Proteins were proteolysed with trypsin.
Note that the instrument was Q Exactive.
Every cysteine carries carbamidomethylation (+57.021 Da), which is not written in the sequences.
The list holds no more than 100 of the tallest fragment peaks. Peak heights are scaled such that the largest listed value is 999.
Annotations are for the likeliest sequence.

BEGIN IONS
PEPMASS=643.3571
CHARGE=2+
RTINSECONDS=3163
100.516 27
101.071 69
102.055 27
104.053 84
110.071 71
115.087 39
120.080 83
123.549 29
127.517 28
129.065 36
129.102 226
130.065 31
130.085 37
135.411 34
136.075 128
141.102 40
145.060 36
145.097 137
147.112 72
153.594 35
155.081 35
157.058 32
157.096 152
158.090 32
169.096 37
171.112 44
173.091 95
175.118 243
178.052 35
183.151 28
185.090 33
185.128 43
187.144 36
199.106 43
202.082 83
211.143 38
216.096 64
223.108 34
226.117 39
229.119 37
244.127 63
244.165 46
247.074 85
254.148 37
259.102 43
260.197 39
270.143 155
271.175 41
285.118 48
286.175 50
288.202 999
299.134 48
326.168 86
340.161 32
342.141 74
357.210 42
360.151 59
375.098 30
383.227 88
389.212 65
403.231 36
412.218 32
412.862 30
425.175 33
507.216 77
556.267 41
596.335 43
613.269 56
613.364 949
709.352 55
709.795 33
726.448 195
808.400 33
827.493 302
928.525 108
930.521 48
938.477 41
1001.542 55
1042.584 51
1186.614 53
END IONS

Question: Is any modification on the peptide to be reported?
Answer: Nope.

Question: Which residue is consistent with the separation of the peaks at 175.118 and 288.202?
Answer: With a residue mass of 113.084, leucine or isoleucine (L/I) matches the gap of 113.084.

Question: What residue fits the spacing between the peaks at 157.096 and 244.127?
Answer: Peak-to-peak difference 87.031; matches serine (S), residue mass 87.032.

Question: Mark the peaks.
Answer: 129.102: a_2 | 145.060: int(GS) | 157.096: b_2 | 158.090: y_1-NH3 | 175.118: y_1 | 202.082: int(SN) | 211.143: int(IP) | 216.096: int(NT) | 226.117: b_3-H2O | 229.119: int(LD) | 244.127: b_3 | 259.102: int(GSN) | 271.175: y_2-NH3 | 288.202: y_2 | 326.168: int(PLD) | 340.161: b_4-H2O | 360.151: int(GSNT) | 403.231: y_3 | 596.335: y_5-NH3 | 613.364: y_5 | 726.448: y_6 | 827.493: y_7 | 1042.584: y_9

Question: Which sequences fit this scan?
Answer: {"VGSNTTIPLDLR": "99%"}
Probable co-eluting peptide: TAIAVDTIINQK [z=2] - 147.112: y_1 | 173.091: b_2 | 286.175: b_3 | 357.210: b_4 | 389.212: y_3 | 930.521: y_8